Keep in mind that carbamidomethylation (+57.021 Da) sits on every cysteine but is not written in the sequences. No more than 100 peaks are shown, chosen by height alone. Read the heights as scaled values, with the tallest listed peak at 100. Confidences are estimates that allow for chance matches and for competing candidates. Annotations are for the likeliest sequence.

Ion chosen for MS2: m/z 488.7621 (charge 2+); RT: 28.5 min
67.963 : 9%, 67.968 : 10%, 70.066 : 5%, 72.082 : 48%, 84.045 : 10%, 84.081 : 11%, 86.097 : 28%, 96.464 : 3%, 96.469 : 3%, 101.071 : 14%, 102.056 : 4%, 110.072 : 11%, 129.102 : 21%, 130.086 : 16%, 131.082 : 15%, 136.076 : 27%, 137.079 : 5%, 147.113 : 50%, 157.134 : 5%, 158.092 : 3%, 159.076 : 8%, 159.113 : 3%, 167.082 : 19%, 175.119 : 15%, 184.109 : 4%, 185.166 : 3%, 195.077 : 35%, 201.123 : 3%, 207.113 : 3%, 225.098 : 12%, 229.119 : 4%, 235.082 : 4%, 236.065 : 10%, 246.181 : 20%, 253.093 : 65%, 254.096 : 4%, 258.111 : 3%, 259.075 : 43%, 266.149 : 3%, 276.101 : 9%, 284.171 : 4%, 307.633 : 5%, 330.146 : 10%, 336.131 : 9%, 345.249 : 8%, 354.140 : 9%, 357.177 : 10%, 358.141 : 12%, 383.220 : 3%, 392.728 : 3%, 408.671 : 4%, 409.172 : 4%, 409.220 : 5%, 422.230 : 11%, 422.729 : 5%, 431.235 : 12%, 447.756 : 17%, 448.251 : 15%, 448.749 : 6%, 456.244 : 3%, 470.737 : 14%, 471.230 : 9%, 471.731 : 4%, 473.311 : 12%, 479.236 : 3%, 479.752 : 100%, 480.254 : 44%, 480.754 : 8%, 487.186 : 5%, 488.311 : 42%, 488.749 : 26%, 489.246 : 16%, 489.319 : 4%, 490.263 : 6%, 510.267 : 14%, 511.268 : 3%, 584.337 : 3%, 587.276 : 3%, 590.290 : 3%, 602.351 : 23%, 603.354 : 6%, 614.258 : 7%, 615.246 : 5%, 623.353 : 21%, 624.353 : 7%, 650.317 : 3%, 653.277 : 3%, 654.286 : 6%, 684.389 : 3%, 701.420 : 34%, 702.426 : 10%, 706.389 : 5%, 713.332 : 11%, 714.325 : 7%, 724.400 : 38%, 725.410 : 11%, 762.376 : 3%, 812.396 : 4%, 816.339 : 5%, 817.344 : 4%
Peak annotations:
| m/z | ion |
|---|---|
| 479.752 | parent-H2O^2+ |
| 147.113 | y1 |
| 72.082 | immonium V |
| 480.254 | parent-H2O^2+ M+1 |
| 259.075 | b2-NH3 |
| 701.420 | y6 |
| 602.351 | y5 |
| 129.102 | y1-H2O |
| 246.181 | y2 |
| 130.086 | y1-NH3 |
| 101.071 | a1 |
| 358.141 | b3-NH3 |
| 473.311 | y4 |
| 84.081 | immonium K-NH3 |
| 713.332 | b6-H2O |
| 84.045 | immonium E-H2O |
| 702.426 | y6 M+1 |
| 357.177 | internal VEQ |
| 276.101 | b2 |
| 480.754 | parent-H2O^2+ M+2 |
| 345.249 | y3 |
| 614.258 | b5-H2O |
| 603.354 | y5 M+1 |
| 615.246 | b5-NH3 |
| 812.396 | b7-H2O |
| 102.056 | immonium E |
| 584.337 | y5-H2O |
| 684.389 | y6-NH3 |
| 456.244 | internal VEQV |
Top candidate: QM(ox)VEQVVK - near certain, 99%
PTMs: oxidation on M2; Cleavages seen: 6 of 7; Protein: Uncharacterized protein (WBGene00305167, A0A8R1ZCF7); Residues: 437-444; Species: Pristionchus pacificus; Neutral mass: 975.510 Da

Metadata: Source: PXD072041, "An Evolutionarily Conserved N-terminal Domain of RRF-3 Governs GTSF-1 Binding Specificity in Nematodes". Species listed for the study: Caenorhabditis briggsae and Pristionchus pacificus. Sample conditions: material: whole animals (gravid adults); genotype: wild type; treatment: IgG control (rabbit IgG); time: adult; extract: immunoprecipitation. Proteolytic enzyme: trypsin. Run on Q Exactive Plus, fragmented with HCD.